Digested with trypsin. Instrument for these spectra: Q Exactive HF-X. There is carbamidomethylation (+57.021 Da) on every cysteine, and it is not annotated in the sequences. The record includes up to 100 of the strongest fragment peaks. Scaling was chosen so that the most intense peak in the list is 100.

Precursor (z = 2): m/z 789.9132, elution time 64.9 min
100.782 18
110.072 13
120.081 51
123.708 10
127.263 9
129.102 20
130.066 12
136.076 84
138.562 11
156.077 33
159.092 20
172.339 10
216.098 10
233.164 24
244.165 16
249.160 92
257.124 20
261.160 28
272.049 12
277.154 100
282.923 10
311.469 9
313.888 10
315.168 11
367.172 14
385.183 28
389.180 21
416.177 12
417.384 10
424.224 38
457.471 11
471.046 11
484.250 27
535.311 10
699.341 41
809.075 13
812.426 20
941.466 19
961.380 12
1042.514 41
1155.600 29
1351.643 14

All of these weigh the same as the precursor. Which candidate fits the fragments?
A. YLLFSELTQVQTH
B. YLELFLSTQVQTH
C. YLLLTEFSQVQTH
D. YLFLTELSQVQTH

Pick D, YLFLTELSQVQTH.

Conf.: confident
Fragment assignments:
b2	277.154
a2	249.160
imm(Y)	136.076
imm(F)	120.081
y6	699.341
y9	1042.514
b3	424.224
y1	156.077
y10	1155.600
y3	385.183
internal LF	261.160
y4	484.250
internal LF-CO	233.164
y2	257.124
y7	812.426
y8	941.466
y3-H2O	367.172
imm(H)	110.072
internal SQV	315.168
internal SQ	216.098